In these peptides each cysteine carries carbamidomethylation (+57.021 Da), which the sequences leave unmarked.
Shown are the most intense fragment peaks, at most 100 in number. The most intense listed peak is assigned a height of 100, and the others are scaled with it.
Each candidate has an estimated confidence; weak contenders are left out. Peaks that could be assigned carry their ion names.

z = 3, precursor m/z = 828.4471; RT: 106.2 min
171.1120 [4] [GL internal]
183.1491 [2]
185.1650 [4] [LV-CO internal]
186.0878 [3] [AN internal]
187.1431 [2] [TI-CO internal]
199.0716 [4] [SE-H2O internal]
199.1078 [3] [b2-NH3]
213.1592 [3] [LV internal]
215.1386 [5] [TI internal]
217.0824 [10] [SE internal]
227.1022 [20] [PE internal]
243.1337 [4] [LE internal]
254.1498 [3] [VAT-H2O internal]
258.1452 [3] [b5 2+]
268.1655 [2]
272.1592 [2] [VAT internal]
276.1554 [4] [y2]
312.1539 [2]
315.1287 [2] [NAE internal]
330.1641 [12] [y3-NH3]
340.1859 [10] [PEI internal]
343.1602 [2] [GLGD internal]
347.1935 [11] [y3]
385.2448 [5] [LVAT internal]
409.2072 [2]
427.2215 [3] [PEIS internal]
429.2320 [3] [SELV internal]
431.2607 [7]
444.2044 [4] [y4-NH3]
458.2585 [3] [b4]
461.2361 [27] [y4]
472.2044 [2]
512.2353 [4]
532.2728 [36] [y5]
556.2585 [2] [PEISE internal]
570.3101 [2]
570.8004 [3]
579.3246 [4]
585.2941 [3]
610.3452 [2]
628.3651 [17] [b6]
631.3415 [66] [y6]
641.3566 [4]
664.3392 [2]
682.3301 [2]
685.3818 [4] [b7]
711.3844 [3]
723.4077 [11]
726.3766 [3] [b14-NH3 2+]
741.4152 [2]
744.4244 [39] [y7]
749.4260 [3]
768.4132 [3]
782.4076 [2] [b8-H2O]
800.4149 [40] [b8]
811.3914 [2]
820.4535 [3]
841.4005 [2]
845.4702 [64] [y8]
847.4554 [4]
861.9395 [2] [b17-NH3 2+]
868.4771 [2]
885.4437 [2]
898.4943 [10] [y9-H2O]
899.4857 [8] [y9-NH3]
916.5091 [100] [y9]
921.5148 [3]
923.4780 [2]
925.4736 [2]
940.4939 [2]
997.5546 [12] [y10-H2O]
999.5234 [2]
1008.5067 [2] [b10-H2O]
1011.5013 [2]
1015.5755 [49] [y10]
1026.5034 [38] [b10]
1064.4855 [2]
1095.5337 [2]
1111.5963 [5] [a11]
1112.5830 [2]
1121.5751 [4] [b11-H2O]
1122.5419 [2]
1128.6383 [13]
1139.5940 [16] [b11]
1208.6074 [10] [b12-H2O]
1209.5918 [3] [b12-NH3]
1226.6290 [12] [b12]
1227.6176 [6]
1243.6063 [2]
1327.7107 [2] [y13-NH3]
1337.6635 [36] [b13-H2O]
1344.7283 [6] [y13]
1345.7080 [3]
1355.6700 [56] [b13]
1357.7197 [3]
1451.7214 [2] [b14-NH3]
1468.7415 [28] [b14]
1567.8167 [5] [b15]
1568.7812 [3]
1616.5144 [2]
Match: SKLEGLGDPEISELVATIVANAEK
Reliability: 0.99
Precursor error: +1.1 ppm
Cleavages seen: 18 of 23
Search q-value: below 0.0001
From protein: C3H1-type domain-containing protein (SMACR_07830, A0A8S8ZLN4)
Species: Sordaria macrospora
Neutral mass: 2482.319 Da

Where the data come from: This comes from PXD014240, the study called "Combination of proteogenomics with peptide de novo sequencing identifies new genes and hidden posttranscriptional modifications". The sample was sourced from Sordaria macrospora. Conditions of this sample: strain: R19027 (wild type); genotype: wild type; genome: PRJNA391581; material: mycelium; time: 7 days; medium: BMM liquid medium; method: trypsin digestion, pH 8. The protein sample was treated with trypsin for digestion.